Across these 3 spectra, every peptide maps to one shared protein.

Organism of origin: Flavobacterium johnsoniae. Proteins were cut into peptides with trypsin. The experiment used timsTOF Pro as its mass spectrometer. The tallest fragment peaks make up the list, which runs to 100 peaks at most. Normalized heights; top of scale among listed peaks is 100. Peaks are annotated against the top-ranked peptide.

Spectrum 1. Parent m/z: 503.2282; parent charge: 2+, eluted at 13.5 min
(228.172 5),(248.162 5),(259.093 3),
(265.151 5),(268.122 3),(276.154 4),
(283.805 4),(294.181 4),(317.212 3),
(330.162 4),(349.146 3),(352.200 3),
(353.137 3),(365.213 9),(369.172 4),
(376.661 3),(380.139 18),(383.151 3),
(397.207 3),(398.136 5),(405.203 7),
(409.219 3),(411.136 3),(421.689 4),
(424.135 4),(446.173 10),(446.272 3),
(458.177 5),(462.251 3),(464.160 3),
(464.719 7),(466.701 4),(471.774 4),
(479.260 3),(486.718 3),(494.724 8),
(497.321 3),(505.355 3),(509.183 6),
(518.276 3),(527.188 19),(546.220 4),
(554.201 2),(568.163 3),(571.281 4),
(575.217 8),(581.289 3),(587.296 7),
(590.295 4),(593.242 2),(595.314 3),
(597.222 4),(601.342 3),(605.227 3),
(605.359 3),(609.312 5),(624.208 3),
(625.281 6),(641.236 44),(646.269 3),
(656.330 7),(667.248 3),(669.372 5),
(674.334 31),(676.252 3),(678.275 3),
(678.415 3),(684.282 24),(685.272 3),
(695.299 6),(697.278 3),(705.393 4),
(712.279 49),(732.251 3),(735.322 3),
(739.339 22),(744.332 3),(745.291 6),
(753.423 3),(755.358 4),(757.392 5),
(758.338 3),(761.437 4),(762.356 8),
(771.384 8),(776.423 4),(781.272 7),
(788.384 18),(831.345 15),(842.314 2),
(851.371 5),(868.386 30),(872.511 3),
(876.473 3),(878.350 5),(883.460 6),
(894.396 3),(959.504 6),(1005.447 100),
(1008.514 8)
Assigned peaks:
- y2, 294.181
- y3, 365.213
- y4, 479.260
- y6, 739.339
- y7, 868.386
- b4, 527.188
- b5, 641.236
- b6, 712.279
- y5-H2O, 590.295
- y7-NH3, 851.371
- b3-H2O, 380.139
- b4-H2O, 509.183
- b5-NH3, 624.208
- b7-NH3, 842.314
- parent, 1005.447
- MENA internal, 446.173
Proposed sequence: HEMENAFK
Posterior probability: 99%

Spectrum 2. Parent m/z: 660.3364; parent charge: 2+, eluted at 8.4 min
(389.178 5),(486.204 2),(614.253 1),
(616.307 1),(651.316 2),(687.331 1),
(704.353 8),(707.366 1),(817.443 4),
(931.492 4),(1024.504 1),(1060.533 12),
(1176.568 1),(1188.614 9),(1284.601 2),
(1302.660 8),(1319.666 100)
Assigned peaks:
- y6, 704.353
- y7, 817.443
- y8, 931.492
- y9, 1060.533
- y10, 1188.614
- b3, 389.178
- b5, 616.307
- y6-NH3, 687.331
- b4-NH3, 486.204
- parent-H2O 2+, 651.316
Proposed sequence: MKENIEANKDK
Posterior probability: 99%

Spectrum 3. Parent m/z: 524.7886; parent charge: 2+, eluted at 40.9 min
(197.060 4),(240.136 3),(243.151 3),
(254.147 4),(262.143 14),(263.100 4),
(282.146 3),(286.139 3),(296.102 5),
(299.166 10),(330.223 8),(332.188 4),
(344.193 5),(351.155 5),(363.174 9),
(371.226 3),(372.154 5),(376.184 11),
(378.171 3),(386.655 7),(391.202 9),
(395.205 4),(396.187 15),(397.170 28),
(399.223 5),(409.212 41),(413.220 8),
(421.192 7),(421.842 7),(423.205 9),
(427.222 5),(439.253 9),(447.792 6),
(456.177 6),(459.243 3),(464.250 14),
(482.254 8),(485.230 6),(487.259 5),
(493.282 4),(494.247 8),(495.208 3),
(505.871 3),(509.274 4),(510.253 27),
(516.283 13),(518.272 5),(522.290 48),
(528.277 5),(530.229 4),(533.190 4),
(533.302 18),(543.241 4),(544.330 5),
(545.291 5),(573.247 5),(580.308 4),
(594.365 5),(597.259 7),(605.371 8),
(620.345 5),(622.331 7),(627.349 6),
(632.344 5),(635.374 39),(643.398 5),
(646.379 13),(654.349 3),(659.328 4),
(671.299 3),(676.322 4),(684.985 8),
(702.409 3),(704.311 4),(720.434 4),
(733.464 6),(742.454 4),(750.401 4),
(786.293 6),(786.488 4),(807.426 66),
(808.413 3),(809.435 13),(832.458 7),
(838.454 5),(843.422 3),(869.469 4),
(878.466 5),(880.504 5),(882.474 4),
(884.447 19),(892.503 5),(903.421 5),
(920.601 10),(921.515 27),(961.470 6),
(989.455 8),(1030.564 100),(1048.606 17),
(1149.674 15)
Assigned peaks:
- y2, 262.143
- y3, 409.212
- y4, 522.290
- y5, 635.374
- y6, 750.401
- y7, 807.426
- b3, 299.166
- y3-H2O, 391.202
- y7-H2O 2+, 395.205
- b3-NH3, 282.146
- b4-H2O, 396.187
- b4-NH3, 397.170
- b5-H2O, 509.274
- b5-NH3, 510.253
- b8-H2O, 884.447
- parent-NH3 2+, 516.283
- LGD internal, 286.139
- LFD internal, 376.184
- LGDI internal, 399.223
Proposed sequence: QLGDILFDK
Posterior probability: 99%

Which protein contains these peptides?
DNA polymerase I (polA, A0A1J7CBA3).

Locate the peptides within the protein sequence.
MKENIEANKDK (230-240), QLGDILFDK (604-612), HEMENAFK (924-931).

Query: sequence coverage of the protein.
Residue count: 28 covered of 950 total (3%).